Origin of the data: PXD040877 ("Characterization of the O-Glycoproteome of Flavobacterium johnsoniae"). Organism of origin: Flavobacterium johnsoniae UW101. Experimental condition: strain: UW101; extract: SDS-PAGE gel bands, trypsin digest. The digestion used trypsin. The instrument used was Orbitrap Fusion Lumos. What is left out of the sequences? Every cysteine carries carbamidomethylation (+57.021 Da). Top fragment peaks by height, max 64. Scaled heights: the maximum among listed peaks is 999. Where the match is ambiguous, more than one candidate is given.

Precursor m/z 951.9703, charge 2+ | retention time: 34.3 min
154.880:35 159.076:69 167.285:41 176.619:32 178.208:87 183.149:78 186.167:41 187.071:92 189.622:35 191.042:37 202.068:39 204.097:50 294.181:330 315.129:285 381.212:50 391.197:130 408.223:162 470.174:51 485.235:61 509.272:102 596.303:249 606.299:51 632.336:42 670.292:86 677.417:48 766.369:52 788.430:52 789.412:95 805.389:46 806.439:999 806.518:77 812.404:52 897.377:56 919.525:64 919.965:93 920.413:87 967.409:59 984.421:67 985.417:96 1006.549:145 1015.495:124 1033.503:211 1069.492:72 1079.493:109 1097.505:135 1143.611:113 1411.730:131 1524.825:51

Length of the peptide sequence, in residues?
It has 17 residues.

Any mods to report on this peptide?
Yes. To be listed: oxidation on M6.

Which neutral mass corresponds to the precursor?
The m/z less the proton mass (1.00728), all multiplied by 2, is 1901.926 Da.

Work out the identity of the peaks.
159.076 a2, 187.071 b2, 294.181 y2, 315.129 b3, 391.197 y3-NH3, 408.223 y3, 485.235 b5, 509.272 y4, 596.303 y5, 788.430 y7-H2O, 789.412 y7-NH3, 805.389 b15^2, 806.439 y7, 897.377 b8, 919.525 y8, 919.965 parent-CH4SO^2, 984.421 b9, 1006.549 y9, 1033.503 b10-CH4SO, 1079.493 b10-H2O, 1097.505 b10, 1143.611 y10, 1411.730 y13-CH4SO

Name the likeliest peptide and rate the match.
* DAQIGM[+15.9949]QHSIPISTNFK 99%

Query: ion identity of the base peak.
The ion observed at m/z 806.439 is y7. It represents the last 7 residues (PISTNFK), charge 1+.

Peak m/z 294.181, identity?
m/z 294.181 = y2; the last 2 residues (FK), charge 1+.

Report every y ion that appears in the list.
y2, y3, y4, y5, y7, y8, y9 and y10.

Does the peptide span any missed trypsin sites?
Zero missed sites.